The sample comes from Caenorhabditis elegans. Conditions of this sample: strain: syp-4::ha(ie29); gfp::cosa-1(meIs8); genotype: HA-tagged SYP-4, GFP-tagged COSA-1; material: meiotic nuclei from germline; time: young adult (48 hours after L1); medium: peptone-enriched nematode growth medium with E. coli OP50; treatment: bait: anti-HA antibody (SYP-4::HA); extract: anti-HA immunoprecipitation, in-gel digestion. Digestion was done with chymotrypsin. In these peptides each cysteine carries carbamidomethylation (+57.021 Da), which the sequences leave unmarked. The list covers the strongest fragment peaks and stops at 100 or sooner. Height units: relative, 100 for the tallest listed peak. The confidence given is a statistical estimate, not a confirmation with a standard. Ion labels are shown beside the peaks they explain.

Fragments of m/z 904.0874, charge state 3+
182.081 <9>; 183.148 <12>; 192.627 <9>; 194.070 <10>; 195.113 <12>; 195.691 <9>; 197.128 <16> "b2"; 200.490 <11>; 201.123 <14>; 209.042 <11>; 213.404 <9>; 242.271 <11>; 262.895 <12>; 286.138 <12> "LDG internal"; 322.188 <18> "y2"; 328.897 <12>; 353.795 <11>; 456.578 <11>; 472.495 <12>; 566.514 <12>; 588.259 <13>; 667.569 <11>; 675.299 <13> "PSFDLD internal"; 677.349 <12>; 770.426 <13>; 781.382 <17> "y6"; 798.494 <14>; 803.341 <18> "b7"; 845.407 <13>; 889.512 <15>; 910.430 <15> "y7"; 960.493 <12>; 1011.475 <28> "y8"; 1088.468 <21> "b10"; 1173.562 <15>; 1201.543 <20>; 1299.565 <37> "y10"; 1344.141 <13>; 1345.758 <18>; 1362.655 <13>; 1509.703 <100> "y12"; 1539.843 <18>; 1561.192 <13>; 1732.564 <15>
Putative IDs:
1) VPCPSFDLDGIPICQTESEKDRF [strong, 90%]
Modifications: only the fixed ones
Formula: C117H180N30O40S2
Calculated monoisotopic mass: 2709.2415 Da
Precursor mass error: -0.4 ppm
Matched intensity: 41%
Protein's organism: Caenorhabditis elegans
Measured neutral mass: 2709.240 Da